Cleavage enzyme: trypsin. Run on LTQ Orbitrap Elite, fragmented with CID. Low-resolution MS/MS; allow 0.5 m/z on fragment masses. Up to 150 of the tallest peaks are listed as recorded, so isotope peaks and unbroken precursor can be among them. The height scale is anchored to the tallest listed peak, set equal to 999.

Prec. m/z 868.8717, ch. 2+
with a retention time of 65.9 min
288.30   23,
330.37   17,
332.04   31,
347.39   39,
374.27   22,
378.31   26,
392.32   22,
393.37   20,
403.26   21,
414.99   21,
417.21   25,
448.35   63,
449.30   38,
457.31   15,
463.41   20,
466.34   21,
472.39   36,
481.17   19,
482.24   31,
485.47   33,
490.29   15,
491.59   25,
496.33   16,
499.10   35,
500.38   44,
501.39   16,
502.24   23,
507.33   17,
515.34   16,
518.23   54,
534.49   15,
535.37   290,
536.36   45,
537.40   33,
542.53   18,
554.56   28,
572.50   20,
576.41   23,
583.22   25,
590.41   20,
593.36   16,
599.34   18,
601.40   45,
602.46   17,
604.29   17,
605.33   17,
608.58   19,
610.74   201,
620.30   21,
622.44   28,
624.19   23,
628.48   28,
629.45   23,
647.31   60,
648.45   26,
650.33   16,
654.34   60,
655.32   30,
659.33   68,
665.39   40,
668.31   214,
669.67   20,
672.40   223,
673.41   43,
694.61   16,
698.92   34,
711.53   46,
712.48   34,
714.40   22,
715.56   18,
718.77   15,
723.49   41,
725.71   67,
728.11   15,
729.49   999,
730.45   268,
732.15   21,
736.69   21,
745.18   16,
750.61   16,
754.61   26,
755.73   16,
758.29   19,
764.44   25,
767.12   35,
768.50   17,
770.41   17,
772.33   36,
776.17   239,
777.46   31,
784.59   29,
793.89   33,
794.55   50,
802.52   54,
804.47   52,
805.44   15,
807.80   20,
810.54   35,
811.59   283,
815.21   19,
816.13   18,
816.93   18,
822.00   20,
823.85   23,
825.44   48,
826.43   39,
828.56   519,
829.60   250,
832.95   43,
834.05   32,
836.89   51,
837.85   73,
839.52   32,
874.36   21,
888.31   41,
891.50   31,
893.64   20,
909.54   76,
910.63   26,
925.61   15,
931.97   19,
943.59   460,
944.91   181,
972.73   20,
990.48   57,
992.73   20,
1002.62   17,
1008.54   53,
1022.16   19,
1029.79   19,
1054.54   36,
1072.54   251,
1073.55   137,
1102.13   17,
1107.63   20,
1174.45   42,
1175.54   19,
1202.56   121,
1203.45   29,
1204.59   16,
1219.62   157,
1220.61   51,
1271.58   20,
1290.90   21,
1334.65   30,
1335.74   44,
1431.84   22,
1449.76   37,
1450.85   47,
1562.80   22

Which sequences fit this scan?
DATDDFEDVGHSTTAR [0.99]

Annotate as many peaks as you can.
347.39 y3 +TAR; 448.35 y4 +T; 535.37 y5 +S; 672.40 y6 +H; 729.49 y7 +G; 828.56 y8 +V; 943.59 y9 +D; 1072.54 y10 +E; 1219.62 y11 +F; 610.74 y11²⁺; 1334.65 y12 +D; 1449.76 y13 +D; 776.17 y14²⁺ +T; 288.30 b3 +DAT; 403.26 b4 +D; 518.23 b5 +D; 665.39 b6 +F; 909.54 b8 +ED; 1008.54 b9 +V; 1202.56 b11 +GH; 1562.80 b15; 711.53 y7-H2O; 810.54 y8-H2O; 1054.54 y10-H2O; 647.31 b6-H2O; 990.48 b9-H2O; 811.59 y15²⁺ or y8-NH3; 536.36 y5+i; 648.45 b6-H2O+i; 673.41 y6+i; 730.45 y7+i; 829.60 y8+i; 910.63 b8+i; 1073.55 y10+i; 1203.45 b11+i; 1220.61 y11+i

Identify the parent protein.
Cytochrome b5 heme-binding domain-containing protein (CFC21_050624, A0A9R1G4F2, Triticum aestivum), residues 55 to 70; the same sequence is also encoded elsewhere (other genes: 3).

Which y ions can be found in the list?
y3, y4, y5, y6, y7, y8, y9, y10, y11, y12, y13 and y14.

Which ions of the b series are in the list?
b3, b4, b5, b6, b8, b9, b11 and b15.